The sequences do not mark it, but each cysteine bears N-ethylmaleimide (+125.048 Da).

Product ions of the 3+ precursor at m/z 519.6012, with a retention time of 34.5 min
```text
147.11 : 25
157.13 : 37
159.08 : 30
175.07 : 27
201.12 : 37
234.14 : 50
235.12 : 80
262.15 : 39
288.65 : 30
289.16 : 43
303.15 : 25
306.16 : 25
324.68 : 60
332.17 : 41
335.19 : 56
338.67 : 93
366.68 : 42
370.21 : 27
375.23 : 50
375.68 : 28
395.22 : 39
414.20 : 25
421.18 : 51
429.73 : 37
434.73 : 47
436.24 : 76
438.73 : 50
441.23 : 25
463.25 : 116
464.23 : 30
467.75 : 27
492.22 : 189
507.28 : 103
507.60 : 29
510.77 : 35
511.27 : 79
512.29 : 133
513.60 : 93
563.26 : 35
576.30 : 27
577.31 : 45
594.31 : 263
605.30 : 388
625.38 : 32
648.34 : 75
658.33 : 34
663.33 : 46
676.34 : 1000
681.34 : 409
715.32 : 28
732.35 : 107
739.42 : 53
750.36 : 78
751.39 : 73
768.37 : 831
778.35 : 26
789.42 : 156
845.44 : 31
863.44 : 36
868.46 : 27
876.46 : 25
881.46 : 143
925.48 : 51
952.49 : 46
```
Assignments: 147.11 (y1) | 159.08 (internal SA) | 175.07 (internal SS) | 201.12 (internal LS) | 234.14 (y2) | 235.12 (b2) | 288.65 (y6-H2O++) | 303.15 (b6++) | 306.16 (b3) | 332.17 (y7-H2O++) | 335.19 (y3) | 338.67 (b7++) | 375.68 (y8-H2O++) | 395.22 (b8++) | 421.18 (b4) | 429.73 (b9-H2O++) | 436.24 (y4) | 438.73 (b9++) | 441.23 (y9++) | 467.75 (y10-H2O++) | 492.22 (b5) | 507.28 (y5) | 513.60 (parent-H2O+++) | 576.30 (y6-H2O) | 577.31 (a6) | 594.31 (y6) | 605.30 (b6) | 648.34 (a7) | 658.33 (b7-H2O) | 663.33 (y7-H2O) | 676.34 (b7) | 681.34 (y7) | 750.36 (y8-H2O) | 768.37 (y8) | 789.42 (b8) | 863.44 (y9-H2O) | 876.46 (b9) | 881.46 (y9) | 952.49 (y10)
Leading candidate: PHADALALSSSATTSK, near certain, 99%
Mods: none; Chemical formula: C65H109N19O25; Share of listed intensity explained: 79%; Cleavages seen: 14 of 15; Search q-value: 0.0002

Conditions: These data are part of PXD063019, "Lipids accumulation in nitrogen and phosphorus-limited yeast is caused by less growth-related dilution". Species listed for the study: Yarrowia lipolytica and Rhodotorula toruloides. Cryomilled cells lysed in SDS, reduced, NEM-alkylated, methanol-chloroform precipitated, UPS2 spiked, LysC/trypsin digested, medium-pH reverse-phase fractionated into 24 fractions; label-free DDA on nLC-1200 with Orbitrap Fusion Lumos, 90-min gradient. The sample: strain: IFO0880; material: cells; method: label-free data-dependent acquisition, Orbitrap Fusion Lumos. Protease for the digest: trypsin. The data were collected using HCD fragmentation.